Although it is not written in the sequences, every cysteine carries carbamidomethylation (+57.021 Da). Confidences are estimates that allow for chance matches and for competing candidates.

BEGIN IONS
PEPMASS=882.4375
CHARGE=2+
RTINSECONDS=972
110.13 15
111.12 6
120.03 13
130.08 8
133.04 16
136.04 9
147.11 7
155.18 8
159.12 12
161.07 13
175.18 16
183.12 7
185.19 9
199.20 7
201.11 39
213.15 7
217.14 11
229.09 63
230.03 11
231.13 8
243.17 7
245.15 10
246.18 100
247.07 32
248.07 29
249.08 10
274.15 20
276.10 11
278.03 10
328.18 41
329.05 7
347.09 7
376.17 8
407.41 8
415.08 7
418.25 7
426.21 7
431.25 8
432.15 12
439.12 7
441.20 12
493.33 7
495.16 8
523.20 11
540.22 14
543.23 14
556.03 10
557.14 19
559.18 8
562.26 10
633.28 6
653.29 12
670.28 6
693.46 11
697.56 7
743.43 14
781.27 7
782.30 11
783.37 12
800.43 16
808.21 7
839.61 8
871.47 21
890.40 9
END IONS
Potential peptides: {"DLVLYCEAFLTTYR": 0.99}
Formula: C81H122N18O24S; Error: +0.2 ppm; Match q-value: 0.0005; Order not fixed by the main ion series: D1-L2, Y5-E7, T12-Y13
Fragment annotation: 175.18 -> y1, 439.12 -> y3, 540.22 -> y4, 653.29 -> y5, 800.43 -> y6, 871.47 -> y7, 229.09 -> b2, 328.18 -> b3, 441.20 -> b4, 523.20 -> y4-17, 783.37 -> y6-17, 201.11 -> a2, 120.03 -> imm(F), 136.04 -> imm(Y)

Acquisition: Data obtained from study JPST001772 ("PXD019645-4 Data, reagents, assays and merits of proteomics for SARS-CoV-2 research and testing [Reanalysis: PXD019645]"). The proteins were cleaved with trypsin. The instrument used was Orbitrap Fusion Lumos. MS2 resolution: low (0.5 m/z tolerance).